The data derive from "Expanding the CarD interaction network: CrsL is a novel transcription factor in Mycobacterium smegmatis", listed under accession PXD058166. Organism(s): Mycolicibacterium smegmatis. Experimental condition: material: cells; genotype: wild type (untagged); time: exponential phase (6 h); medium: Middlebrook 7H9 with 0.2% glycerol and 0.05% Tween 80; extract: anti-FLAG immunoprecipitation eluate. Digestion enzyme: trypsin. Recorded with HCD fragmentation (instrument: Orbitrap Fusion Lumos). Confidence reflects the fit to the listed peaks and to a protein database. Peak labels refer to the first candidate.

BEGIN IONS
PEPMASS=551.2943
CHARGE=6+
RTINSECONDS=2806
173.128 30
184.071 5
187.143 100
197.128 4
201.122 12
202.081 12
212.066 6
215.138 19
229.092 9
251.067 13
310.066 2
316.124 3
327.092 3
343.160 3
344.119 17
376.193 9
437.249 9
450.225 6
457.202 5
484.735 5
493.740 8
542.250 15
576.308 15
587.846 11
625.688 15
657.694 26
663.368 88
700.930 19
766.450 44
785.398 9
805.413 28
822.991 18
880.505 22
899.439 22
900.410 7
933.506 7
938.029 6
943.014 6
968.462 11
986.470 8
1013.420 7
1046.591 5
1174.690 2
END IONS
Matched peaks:
173.128  a2
201.122  b2
316.124  internal NSN
343.160  internal LNN[Deamidated]
376.193  y3
437.249  b4
576.308  y5
587.846  y11^2
625.688  y17^3
700.930  y13^2
766.450  y14^2
805.413  y8
822.991  y15^2
880.505  y16^2
933.506  y9
1046.591  y10
1174.690  y11
Proposed sequence: SIVHPSYNSNTLNN[Deamidated]DIMLIKLKSAASLNSR via the M+1 peak
Conf.: about even
Not ruled out: SIVHPSYN[Deamidated]SNTLNNDIMLIKLKSAASLNSR via the M+1 peak - less likely; SIVHPSYNSN[Deamidated]TLNNDIMLIKLKSAASLNSR via the M+1 peak - less likely; SIVHPSYNSNTLN[Deamidated]NDIMLIKLKSAASLNSR via the M+1 peak - less likely
Measured neutral mass: 3301.722 Da (M+1 peak)